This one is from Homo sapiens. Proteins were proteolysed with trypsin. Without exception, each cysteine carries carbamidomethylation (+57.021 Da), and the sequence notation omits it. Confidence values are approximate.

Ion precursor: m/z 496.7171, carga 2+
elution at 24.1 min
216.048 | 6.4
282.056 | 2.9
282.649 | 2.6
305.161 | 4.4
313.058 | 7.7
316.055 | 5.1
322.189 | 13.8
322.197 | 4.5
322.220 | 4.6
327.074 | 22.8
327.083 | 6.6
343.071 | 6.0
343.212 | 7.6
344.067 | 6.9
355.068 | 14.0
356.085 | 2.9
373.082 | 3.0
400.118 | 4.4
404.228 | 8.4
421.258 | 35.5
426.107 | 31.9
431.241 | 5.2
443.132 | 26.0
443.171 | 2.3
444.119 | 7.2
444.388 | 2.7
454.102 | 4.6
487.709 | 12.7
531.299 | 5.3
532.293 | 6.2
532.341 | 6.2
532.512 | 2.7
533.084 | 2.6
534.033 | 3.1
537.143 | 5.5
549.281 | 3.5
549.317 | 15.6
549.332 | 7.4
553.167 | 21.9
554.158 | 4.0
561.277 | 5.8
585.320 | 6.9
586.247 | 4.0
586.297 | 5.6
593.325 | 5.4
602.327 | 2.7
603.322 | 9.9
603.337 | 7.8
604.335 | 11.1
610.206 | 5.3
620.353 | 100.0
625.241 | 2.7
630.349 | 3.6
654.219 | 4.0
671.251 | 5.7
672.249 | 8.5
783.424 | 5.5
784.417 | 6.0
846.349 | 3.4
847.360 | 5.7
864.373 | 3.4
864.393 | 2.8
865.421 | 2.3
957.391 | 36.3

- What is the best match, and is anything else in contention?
  EY(ph)AQVFR
Assignment confidence: 99%

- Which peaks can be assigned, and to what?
  - y2, 322.19
- y3, 421.26
- y4, 549.32
- y5, 620.35
- b2, 373.08
- b3, 444.12
- b5, 671.25
- y2-NH3, 305.16
- y3-NH3, 404.23
- y4-NH3, 532.29
- y5-NH3, 603.32
- b2-H2O, 355.07
- b3-H2O, 426.11
- b5-NH3, 654.22
- p-H2O++, 487.71
- int Y(ph)AQ, 443.13

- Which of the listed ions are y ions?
  y2, y3, y4 and y5.

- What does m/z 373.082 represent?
  Identity of m/z 373.082: b2 - the first 2 residues (EY), charge 1+.